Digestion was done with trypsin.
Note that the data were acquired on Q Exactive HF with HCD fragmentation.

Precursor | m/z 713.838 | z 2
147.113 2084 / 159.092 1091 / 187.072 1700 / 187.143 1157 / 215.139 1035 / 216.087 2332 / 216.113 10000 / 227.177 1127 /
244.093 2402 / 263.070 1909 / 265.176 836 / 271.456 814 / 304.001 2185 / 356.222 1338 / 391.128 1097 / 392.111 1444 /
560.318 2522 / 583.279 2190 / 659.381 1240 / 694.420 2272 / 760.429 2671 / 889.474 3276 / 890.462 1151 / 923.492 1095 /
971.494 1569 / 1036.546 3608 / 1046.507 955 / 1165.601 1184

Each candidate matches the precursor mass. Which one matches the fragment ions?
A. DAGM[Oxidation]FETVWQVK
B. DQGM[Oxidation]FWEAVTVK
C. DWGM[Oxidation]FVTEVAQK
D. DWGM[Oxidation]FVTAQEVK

Answer: A
b and y ions matched: 9 for A, 2 for B, 1 for C and 1 for D.

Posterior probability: 99%
Peak annotations: {"y1": 147.113, "y4": 560.318, "y5": 659.381, "y6": 760.429, "y7": 889.474, "y8": 1036.546, "b2": 187.072, "b3": 244.093, "b4": 391.128, "imm W": 159.092}